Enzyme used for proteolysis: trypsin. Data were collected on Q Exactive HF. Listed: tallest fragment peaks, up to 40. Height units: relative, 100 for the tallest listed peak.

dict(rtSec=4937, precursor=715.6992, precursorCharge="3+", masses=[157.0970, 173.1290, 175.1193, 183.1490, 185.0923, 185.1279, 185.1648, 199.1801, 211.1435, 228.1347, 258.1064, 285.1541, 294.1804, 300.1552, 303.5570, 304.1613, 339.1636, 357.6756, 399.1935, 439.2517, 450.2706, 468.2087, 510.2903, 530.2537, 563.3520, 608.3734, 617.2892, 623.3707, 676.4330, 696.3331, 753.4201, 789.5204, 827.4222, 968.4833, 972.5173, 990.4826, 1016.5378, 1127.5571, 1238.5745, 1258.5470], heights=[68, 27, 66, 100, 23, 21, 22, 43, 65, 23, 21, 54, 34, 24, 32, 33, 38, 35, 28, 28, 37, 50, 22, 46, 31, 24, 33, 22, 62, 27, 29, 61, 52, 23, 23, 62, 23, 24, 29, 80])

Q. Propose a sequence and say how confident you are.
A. GVQPLLDAITM(ox)YLPSPEER
Confidence: 0.99

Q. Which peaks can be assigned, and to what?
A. 175.1193 = y1, 304.1613 = y2, 530.2537 = y4, 617.2892 = y5, 357.6756 = y6²⁺, 827.4222 = y7, 990.4826 = y8, 1238.5745 = y10, 157.0970 = b2, 285.1541 = b3, 608.3734 = b6, 696.3331 = y6-H2O, 300.1552 = internal-LDA, 439.2517 = internal-PLLD, 510.2903 = internal-PLLDA

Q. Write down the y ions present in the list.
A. y1, y2, y4, y5, y6, y7, y8 and y10.

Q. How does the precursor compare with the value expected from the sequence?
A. Computed m/z 715.7014, giving -3.1 ppm error.

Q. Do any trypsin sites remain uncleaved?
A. Count: 0.